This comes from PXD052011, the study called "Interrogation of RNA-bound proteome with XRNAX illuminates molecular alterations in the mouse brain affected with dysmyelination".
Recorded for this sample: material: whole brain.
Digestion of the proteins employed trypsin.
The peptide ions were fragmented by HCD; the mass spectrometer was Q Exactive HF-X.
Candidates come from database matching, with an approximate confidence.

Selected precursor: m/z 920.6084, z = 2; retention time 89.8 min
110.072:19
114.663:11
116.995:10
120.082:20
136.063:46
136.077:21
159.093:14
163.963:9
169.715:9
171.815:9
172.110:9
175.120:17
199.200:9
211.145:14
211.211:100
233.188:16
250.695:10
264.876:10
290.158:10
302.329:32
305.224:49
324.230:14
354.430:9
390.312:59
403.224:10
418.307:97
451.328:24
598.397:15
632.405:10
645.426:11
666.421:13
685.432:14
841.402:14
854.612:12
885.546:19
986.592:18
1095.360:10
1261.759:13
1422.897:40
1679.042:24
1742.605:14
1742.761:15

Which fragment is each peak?
451.328  y1
598.397  y2
685.432  y3
885.546  y5
986.592  y6
1422.897  y10
418.307  b1
854.612  b5
390.312  a1
120.082  immonium F

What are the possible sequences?
* (tmtpro)-IPLLLTSLSFK(tmtpro): 99%